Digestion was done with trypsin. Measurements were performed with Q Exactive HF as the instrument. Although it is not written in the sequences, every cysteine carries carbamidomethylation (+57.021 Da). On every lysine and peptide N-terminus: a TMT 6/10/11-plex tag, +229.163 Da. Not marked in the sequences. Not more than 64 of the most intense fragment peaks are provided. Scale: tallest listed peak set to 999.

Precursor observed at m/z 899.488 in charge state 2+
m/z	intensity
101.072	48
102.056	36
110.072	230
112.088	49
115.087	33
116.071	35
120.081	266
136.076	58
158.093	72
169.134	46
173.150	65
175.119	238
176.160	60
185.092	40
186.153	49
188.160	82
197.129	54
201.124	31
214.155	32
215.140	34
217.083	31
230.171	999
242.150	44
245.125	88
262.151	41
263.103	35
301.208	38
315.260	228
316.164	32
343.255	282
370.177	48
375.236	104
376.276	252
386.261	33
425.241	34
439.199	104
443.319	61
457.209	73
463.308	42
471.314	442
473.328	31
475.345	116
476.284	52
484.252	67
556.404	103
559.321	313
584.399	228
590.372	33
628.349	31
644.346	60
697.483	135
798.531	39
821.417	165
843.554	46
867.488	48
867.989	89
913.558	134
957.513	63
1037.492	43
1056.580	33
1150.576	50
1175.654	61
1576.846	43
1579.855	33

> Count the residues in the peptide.
Residue count: 13.

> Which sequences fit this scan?
LQIITDFDM[+15.9949]TLSR
Posterior probability: 99%
Next best: none close

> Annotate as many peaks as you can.
immonium Q = 101.072, immonium R-NH3 = 112.088, immonium F = 120.081, y1-NH3 = 158.093, y1 = 175.119, intact tag = 230.171, y2-NH3 = 245.125, y2 = 262.151, a1 = 315.260, b1 = 343.255, y3 = 375.236, a2 = 443.319, b2 = 471.314, y4 = 476.284, a3 = 556.404, y5-CH4SO = 559.321, b3 = 584.399, b4 = 697.483, b5 = 798.531, y7-CH4SO = 821.417, parent-CH4SO++ = 867.488, parent-CH4SO++ isotope = 867.989, b6 = 913.558, y9-CH4SO = 1037.492, y10-CH4SO = 1150.576, b8 = 1175.654